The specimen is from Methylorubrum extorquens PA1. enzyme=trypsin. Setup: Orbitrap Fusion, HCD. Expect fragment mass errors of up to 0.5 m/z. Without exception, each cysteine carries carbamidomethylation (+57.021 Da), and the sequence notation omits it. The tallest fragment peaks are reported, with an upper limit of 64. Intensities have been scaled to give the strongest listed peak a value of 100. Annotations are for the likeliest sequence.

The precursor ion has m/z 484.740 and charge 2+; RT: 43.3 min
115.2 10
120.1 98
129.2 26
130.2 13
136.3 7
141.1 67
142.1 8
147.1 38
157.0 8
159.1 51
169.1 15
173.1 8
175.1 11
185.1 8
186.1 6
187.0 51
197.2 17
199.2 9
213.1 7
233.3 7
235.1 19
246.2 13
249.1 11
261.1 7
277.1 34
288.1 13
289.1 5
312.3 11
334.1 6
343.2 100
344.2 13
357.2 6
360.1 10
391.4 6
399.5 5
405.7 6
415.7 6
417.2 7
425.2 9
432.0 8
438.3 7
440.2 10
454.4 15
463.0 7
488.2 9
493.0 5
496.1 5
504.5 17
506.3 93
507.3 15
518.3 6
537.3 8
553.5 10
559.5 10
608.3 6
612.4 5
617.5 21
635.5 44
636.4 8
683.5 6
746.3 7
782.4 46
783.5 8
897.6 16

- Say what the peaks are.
  147.1 y1, 246.2 y2, 343.2 y3, 506.3 y4, 635.5 y5, 782.4 y6, 187.0 b2, 334.1 b3, 129.2 y1-H2O, 440.2 y7-H2O++, 169.1 b2-H2O, 608.3 b5-H2O, 159.1 a2, 120.1 immonium F, 507.3 y4 M+1, 636.4 y5 M+1, 783.5 y6 M+1

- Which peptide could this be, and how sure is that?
  * ADFEYPVK | 99%

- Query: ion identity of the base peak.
  Ion y3 is the peak at m/z 343.2: the last 3 residues (PVK), charge 1+.

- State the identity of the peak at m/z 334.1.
  Ion b3 is the peak at m/z 334.1: the first 3 residues (ADF), charge 1+.